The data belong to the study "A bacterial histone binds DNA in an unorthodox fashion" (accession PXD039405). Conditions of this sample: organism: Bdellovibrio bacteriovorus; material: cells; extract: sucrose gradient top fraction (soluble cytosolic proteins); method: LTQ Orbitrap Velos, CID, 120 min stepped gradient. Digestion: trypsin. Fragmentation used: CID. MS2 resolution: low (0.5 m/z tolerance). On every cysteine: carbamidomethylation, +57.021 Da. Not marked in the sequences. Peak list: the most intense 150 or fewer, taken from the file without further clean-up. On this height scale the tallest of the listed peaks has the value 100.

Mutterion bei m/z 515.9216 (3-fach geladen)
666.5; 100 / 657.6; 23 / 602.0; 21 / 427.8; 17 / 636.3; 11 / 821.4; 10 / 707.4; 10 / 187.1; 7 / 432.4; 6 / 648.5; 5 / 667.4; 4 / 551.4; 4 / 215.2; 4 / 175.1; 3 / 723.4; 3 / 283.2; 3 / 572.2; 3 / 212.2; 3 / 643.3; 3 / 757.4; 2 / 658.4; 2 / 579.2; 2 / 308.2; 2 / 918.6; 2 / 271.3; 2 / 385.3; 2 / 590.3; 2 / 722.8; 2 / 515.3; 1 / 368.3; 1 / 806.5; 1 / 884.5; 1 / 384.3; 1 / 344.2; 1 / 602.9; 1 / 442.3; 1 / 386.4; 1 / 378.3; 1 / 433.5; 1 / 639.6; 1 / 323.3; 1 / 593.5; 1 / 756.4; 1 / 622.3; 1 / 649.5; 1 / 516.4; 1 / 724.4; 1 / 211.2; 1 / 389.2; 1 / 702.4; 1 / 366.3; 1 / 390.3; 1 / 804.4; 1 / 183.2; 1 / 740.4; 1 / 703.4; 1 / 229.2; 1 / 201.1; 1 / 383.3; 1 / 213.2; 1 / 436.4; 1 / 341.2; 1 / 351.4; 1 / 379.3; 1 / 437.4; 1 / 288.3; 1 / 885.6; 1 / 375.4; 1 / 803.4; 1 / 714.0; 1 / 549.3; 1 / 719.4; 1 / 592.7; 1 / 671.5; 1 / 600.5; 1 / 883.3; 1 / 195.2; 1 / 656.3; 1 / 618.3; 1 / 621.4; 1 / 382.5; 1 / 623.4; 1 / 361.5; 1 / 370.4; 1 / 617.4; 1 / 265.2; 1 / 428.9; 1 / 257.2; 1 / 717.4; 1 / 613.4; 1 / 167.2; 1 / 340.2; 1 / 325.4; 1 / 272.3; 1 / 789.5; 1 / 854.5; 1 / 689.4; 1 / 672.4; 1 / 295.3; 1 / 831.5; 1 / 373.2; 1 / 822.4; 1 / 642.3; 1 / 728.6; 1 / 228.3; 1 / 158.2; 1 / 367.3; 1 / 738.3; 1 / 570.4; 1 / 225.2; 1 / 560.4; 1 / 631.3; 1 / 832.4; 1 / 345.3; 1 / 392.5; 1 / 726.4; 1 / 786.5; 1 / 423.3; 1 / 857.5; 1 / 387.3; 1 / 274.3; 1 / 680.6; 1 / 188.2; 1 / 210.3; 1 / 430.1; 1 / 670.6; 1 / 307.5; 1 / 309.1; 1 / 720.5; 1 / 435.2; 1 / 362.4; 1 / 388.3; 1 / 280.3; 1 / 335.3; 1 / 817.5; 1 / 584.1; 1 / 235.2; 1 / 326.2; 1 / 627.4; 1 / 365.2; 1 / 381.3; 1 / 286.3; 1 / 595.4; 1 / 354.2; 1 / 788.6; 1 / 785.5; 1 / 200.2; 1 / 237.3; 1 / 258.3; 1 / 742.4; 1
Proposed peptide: TLETASHSENSTLR
Assignment confidence: secure, 99%
PTMs: none | Formula: C62H104N20O26 | Mass error: -0.1 ppm | Bond coverage: 5 of 13 | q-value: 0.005 | Protein's organism: Bdellovibrio bacteriovorus | Neutral mass: 1544.743 Da | Order not shown by the fragments: T1-L2, A5-S11, T12-L13
Identified fragments: 175.1 y1, 187.1 a2, 215.2 b2, 551.4 y10²⁺, 572.2 y5-H2O, 579.2 b11²⁺, 602.0 y11²⁺, 657.6 y12-H2O²⁺, 666.5 y12²⁺